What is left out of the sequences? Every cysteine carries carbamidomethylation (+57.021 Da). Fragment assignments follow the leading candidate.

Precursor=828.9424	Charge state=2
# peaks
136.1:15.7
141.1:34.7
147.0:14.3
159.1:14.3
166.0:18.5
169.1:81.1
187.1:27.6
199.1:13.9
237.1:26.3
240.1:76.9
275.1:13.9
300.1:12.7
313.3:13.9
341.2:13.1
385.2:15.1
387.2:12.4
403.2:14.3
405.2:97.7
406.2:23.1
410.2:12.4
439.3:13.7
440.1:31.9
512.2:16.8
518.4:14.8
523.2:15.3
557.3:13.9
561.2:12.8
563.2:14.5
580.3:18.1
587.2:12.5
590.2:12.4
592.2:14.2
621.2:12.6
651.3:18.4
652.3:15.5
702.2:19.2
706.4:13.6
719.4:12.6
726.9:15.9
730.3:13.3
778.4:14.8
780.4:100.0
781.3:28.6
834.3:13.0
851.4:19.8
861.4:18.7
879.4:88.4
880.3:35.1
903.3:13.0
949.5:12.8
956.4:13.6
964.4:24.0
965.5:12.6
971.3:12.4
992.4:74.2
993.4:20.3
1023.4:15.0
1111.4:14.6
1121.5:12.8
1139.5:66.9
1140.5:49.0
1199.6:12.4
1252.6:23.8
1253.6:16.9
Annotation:
166.0  y1
237.1  y2
387.2  y4-H2O
405.2  y4
406.2  y4 13C
440.1  b9++
518.4  y5
523.2  b5
563.2  b6-NH3
580.3  b6
651.3  b7
778.4  y7
780.4  b8
781.3  b8 13C
851.4  a9
861.4  b9-H2O
879.4  b9
880.3  b9 13C
964.4  a10
992.4  b10
993.4  b10 13C
1121.5  b11-H2O
1139.5  b11
1140.5  b11 13C
1252.6  b12
1253.6  b12 13C
Candidates:
1. HLSNAGAEVLFIPAAF: 0.99
Formula: C78H117N19O21 | Calculated mass: 1655.8671 Da | Explained intensity: 56% | Protein match: Nitrilase/cyanide hydratase and apolipoprotein N-acyltransferase (Tery_1632, Q115B6) | Precursor neutral mass: 1655.870 Da | Specificity: one end was not made by the enzyme

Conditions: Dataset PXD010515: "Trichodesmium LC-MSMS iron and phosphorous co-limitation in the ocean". The origin of the sample is Trichodesmium erythraeum IMS101. Sample details: strain: IMS101. Digestion: trypsin. Instrument used: Orbitrap Fusion. MS2 resolution: low (0.5 m/z tolerance).